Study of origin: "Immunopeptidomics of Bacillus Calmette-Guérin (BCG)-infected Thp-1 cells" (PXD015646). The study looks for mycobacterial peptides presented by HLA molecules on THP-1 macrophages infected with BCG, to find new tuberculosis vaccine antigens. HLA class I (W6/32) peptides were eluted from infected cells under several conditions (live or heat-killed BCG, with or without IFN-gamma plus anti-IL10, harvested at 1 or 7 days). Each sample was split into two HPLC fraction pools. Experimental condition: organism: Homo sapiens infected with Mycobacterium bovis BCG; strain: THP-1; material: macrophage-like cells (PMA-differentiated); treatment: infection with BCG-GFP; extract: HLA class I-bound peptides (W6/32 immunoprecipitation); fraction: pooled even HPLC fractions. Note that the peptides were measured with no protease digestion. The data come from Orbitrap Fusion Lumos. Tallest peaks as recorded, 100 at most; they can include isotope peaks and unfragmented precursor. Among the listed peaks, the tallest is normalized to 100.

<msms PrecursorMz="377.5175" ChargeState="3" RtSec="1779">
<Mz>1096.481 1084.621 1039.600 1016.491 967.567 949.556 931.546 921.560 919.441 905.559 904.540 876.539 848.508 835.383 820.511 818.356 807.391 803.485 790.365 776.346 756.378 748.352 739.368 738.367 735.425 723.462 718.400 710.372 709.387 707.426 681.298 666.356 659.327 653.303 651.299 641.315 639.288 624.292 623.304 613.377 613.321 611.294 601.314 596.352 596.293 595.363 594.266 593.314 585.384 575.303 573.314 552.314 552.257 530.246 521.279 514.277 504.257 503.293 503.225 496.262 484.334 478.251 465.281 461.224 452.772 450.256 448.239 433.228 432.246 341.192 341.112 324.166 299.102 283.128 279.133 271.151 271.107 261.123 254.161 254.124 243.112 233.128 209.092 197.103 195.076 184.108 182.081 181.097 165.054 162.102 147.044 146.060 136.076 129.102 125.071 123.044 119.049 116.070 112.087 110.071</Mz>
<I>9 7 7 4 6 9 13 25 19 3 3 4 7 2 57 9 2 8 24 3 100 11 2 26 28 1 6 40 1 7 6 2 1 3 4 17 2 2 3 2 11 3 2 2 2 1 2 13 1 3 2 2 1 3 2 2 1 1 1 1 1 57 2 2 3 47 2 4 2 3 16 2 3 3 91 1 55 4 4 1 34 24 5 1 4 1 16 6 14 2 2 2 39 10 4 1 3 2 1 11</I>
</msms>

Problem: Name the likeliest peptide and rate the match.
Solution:
1. NPYPRSHPY (prob. 0.99)

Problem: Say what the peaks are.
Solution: 110.071 is imm(H), 112.087 is imm(R-NH3), 136.076 is imm(Y), 182.081 is y1+, 184.108 is a2+, 195.076 is b2-NH3+, 243.112 is y4-H2O++, 261.123 is y2-H2O+, 279.133 is y2+, 341.192 is internal-PRS, 478.251 is internal-PRSH, 503.225 is y4+, 504.257 is internal-YPRS, 514.277 is internal-PYPR, 575.303 is internal-PRSHP, 611.294 is b5-NH3+, 641.315 is y5-H2O+, 659.327 is y5+, 738.367 is y6-H2O+, 739.368 is y6-H2O+ iso1, 756.378 is y6+, 835.383 is b7-NH3+, 919.441 is y7+, 1016.491 is y8+

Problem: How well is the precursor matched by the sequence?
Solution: Using the theoretical m/z of 377.5174, one obtains an error of +0.2 ppm.